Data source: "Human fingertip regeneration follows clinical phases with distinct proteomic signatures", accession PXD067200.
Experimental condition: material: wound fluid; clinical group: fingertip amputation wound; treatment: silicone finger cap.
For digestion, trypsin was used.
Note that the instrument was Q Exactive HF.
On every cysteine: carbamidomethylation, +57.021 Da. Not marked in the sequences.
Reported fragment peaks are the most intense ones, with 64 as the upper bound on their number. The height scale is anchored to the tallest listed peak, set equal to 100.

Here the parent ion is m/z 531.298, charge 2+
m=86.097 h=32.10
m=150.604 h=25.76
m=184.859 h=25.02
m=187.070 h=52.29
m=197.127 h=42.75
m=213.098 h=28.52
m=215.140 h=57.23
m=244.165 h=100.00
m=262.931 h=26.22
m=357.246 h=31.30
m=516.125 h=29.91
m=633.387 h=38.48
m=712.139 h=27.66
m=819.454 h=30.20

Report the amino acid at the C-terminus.
Lysine, K.

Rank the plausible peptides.
EIGELYLPK (confidence 0.99)

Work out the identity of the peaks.
244.165 -> y2 | 357.246 -> y3 | 633.387 -> y5 | 819.454 -> y7 | 215.140 -> a2 | 187.070 -> internal GE | 86.097 -> Imm-L/I

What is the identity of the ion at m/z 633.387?
The peak at m/z 633.387 belongs to y5, i.e. the last 5 residues (LYLPK), charge 1+.

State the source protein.
Alpha-1-antichymotrypsin (SERPINA3, P01011), residues 307 to 315.

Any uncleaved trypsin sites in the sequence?
None present.